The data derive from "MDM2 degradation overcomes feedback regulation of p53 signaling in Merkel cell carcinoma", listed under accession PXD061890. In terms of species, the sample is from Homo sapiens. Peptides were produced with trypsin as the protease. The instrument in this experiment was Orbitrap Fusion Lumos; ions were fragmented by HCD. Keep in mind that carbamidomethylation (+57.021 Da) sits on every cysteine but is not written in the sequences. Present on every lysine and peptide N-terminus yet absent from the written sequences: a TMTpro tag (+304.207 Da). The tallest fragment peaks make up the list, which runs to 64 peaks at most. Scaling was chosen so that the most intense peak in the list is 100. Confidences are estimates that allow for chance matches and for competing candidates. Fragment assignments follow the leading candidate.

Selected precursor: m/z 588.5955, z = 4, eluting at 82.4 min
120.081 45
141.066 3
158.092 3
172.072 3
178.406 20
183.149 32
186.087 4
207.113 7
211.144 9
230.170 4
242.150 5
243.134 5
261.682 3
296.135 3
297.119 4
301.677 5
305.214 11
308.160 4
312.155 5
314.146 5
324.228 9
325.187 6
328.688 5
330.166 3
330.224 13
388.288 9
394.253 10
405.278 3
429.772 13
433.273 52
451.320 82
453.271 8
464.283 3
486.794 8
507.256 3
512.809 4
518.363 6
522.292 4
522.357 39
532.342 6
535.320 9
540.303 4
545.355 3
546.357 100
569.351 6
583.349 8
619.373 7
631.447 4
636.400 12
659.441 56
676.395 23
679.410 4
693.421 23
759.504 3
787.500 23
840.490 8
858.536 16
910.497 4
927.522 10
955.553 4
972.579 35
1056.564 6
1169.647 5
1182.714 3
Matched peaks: y1 = 451.32 | y2 = 522.36 | y2^2 = 261.68 | y3 = 636.40 | y4 = 693.42 | y5 = 840.49 | y6 = 927.52 | y7 = 1056.56 | y8 = 1169.65 | b1 = 433.27 | b2 = 546.36 | b3 = 659.44 | b4 = 787.50 | b5 = 858.54 | b6 = 972.58 | b8 = 1182.71 | y3-17 = 619.37 | y4-17 = 676.40 | y6-17 = 910.50 | b6-17 = 955.55 | a1 = 405.28 | a2 = 518.36 | a3 = 631.45 | a4 = 759.50 | int AN-28 = 158.09 | int GN = 172.07 | int PI-28 = 183.15 | int AN = 186.09 | int PI = 211.14 | int LQ = 242.15 | int LE = 243.13 | int LES-18 = 312.16 | int QAN = 314.15 | int PIL = 324.23 | int NPI = 325.19 | int LES = 330.17 | int PILE = 453.27 | int PILES = 540.30 | Imm-F = 120.08 | intact tag = 305.21
Sequences that fit:
1) QLLQANPILESFGNAK, confident, 99%
Mods: only the fixed ones
Formula: C94[13C]14H177N23[15N]4O30
Error: +1.0 ppm
Precursor neutral mass: 2350.353 Da
Order taken from the database: P7-I8